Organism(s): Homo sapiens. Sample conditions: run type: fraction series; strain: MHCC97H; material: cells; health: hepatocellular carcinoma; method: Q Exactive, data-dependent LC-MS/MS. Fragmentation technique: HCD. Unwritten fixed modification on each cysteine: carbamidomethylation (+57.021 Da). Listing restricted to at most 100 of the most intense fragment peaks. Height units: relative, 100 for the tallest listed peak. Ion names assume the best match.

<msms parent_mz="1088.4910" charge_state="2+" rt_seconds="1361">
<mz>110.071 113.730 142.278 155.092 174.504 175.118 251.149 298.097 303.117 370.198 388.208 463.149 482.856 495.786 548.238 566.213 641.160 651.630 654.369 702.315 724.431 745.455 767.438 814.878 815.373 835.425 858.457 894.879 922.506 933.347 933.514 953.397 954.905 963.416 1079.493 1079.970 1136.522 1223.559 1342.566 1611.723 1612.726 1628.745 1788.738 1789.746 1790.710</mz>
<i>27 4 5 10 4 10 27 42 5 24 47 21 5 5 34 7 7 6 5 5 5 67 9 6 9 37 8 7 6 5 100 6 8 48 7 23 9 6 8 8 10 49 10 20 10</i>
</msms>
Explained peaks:
- 175.118: y1 +R
- 835.425: y8
- 1136.522: y10 +WD
- 1223.559: y11 +S
- 1628.745: y15
- 814.878: y15 2+
- 1788.738: y16 +C
- 894.879: y16 2+
- 963.416: y17 2+ +H
- 251.149: b2 +LH
- 388.208: b3 +H
- 548.238: b4 +C
- 702.315: b6 +PG
- 953.397: b8 +NH
- 1611.723: y15-NH3
- 954.905: y17-NH3 2+
- 370.198: b3-H2O
- 1079.493: p-H2O 2+
- 1079.970: p-NH3 2+
- 298.097: int HC
- 110.071: immonium H
- 815.373: y15 2+ M+1
- 1612.726: y15-NH3 M+1
- 1789.746: y16 M+1
Candidate: LHHCPGNHSWDSTISGSQR
Conf.: very likely
Modifications: only the fixed ones
Molecular formula: C90H134N32O30S
Monoisotopic mass: 2174.9664 Da
Mass error: +0.5 ppm
Explained intensity: 62%
Bonds covered: 8 of 18
Organism: Homo sapiens
Neutral mass: 2174.967 Da